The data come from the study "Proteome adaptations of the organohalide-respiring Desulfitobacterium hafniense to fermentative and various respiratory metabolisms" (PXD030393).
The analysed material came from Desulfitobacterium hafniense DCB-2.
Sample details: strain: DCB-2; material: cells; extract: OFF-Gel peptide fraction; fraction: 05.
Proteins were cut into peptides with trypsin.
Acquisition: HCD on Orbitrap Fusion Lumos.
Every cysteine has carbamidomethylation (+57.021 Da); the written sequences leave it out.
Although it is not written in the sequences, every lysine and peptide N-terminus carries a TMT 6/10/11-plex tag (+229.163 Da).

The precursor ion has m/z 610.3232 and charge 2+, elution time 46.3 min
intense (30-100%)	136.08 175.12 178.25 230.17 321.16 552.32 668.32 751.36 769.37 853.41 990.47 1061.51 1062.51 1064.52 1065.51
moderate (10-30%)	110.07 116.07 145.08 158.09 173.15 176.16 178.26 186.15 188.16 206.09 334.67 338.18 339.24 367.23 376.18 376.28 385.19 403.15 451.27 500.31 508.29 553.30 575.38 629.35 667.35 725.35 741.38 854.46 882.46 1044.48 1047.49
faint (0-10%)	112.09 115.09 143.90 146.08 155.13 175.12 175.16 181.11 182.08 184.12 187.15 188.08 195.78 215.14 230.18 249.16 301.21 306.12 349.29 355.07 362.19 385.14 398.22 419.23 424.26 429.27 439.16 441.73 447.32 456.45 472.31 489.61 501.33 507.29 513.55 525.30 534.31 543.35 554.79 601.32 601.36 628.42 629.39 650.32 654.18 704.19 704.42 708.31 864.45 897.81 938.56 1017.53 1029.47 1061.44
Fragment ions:
y1 +R	175.12
y2 +Y	338.18
y3 +I	451.27
y4 +T	552.32
y5 +D	667.35
y7 +GE	853.41
b1 +H	367.23
b2 +G	424.26
b3 +E	553.30
b4 +D	668.32
b4 2+	334.67
b5 +T	769.37
b5 2+	385.19
b6 +I	882.46
b6 2+	441.73
y1-NH3	158.09
y2-NH3	321.16
y4-H2O	534.31
b4-H2O	650.32
b5-H2O	751.36
b5-H2O 2+	376.18
b6-H2O	864.45
a1	339.24
a3	525.30
a5	741.38
a6	854.46
precursor-H2O 2+	601.32
int. TI-CO	187.15
int. TI	215.14
int. GEDT	403.15
immonium H	110.07
immonium R-NH3	112.09
immonium Y	136.08
cleaved tag	230.17
Candidate: HGEDTIYR
Conf.: 99%
Monoisotopic mass: 1218.6196 Da | Error: +10.0 ppm | Share of listed intensity explained: 54% | Cleavages seen: 7 of 7 | Protein: Transcriptional regulator, MarR family (Dhaf_1292, B8G230) | Species: Desulfitobacterium hafniense